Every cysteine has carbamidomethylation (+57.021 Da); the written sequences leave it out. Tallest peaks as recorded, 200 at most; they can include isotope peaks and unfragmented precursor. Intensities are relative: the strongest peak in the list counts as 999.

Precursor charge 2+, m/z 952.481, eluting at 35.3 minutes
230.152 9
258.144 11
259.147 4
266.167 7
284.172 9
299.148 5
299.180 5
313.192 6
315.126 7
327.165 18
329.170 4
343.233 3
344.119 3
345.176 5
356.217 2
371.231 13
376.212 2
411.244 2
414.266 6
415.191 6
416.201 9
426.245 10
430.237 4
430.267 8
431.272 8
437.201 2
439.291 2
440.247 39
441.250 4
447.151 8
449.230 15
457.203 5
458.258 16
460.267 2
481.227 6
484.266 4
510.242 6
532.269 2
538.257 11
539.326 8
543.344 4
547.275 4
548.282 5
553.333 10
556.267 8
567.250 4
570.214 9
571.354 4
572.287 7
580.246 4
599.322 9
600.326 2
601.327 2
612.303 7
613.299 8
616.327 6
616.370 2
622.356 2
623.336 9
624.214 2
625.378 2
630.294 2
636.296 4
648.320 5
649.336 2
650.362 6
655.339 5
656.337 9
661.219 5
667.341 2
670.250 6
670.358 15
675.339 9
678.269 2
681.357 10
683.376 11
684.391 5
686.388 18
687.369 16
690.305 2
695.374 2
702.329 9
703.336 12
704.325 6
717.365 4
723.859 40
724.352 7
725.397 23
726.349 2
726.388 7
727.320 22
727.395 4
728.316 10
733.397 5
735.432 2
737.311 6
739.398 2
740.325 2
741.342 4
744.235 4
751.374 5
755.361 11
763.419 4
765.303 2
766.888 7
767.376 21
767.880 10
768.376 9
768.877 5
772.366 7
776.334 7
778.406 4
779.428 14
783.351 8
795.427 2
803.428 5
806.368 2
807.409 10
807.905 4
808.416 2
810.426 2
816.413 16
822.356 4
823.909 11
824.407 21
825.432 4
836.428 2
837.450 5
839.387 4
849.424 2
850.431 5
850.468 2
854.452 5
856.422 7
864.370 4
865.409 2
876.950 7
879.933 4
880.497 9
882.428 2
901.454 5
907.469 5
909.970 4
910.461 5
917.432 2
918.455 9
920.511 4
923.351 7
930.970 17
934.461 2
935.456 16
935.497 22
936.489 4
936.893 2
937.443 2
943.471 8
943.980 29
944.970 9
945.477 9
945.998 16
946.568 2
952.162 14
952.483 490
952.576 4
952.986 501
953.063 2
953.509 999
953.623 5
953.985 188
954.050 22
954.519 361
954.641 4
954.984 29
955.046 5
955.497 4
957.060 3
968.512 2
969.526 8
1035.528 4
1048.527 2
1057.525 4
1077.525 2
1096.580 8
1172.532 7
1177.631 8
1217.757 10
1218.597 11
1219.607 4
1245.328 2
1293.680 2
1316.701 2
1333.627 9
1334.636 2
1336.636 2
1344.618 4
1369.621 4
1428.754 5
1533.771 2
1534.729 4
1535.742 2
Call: SGLISLDYSIKDYSNTK
Assignment confidence: firm
Modified residues: none
Formula: C84H134N20O30
Monoisotopic mass: 1902.9575 Da
Cleavages seen: 10 of 16
Annotated peaks: a3 at 230.152; b3 at 258.144; b3 isotope at 259.147; a4 at 343.233; y3-NH3 at 345.176; b4 at 371.231; a5 at 430.267; b5-H2O at 440.247; b5-H2O isotope at 441.250; y4 at 449.230; b5 at 458.258; a6 at 543.344; b6-H2O at 553.333; b6 at 571.354; y5 at 612.303; y12++ at 723.859; y6 at 727.320; y13++ at 767.376; y13++ isotope at 767.880; y13++ 2nd isotope at 768.376; y13++ 3rd isotope at 768.877; y14++ at 823.909; y14++ isotope at 824.407; b8 at 849.424; b9-H2O at 918.455; precursor-H2O++ at 943.471; precursor-NH3++ at 943.980; precursor++ at 952.483; precursor++ isotope at 952.986; y8 at 968.512; b11 at 1177.631; y10 at 1218.597; y10 isotope at 1219.607; y11 at 1333.627; y11 isotope at 1334.636

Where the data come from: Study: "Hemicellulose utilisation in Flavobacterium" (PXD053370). In terms of species, the sample is from Flavobacterium sp. F52. Cultures harvested at mid-late growth, lysed by boiling in LDS buffer, single SDS-PAGE gel band excised, reduced/alkylated, trypsin digested; nanoLC-ESI-MS/MS on Orbitrap Fusion, 60 min gradient, 25 cm column; MaxQuant LFQ. Enzyme used for proteolysis: trypsin. Source instrument: Orbitrap Fusion.